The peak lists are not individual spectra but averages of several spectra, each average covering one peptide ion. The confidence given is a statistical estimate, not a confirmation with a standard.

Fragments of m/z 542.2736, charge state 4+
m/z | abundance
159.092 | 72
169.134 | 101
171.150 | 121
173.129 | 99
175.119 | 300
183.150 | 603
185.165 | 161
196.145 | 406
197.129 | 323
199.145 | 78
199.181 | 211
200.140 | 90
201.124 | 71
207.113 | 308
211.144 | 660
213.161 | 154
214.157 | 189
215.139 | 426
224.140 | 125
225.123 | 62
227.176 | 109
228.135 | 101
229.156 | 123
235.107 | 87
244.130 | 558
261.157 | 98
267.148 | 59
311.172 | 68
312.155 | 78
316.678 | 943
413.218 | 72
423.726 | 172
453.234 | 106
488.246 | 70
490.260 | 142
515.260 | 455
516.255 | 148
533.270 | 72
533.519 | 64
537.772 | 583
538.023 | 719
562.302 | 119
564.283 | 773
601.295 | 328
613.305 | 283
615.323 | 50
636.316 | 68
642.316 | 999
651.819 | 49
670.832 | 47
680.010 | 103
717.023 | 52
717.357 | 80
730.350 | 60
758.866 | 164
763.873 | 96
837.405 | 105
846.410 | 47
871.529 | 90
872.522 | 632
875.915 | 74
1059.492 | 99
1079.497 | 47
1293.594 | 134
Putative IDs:
- QLSFFWRPEEVDVSRDR | very high, 99%
Calculated mass: 2165.0654 Da
Bond coverage: 11 of 16
Taxon: Escherichia coli
Order not fixed by the main ion series: P8-E9, V11-D12, V13-D16
Ion assignments: 642.316 -> y15^3+, 316.678 -> y5^2+, 564.283 -> y13^3+, 538.023 -> prec-17^4+, 537.772 -> prec-18^4+, 515.260 -> y12^3+, 601.295 -> y10^2+, 207.113 -> internal SF-28, 175.119 -> y1, 613.305 -> y14^3+, 214.157 -> a2, 423.726 -> y7^2+, 758.866 -> b12-18^2+, 516.255 -> y4-17, 490.260 -> internal FWR, 224.140 -> b2-18, 453.234 -> y11^3+, 837.405 -> y13-17^2+, 680.010 -> y16^3+, 173.129 -> internal LS-28, 763.873 -> y12-17^2+, 235.107 -> internal SF, 312.155 -> b3-17, 159.092 -> imm W, 201.124 -> internal LS, 488.246 -> y8^2+, 311.172 -> b3-18, 225.123 -> b2-17, 730.350 -> y6-17, 615.323 -> y5-17, 651.819 -> b10-18^2+, 670.832 -> y11-17^2+

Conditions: Sample origin: Escherichia coli. Fragmentation mode: HCD.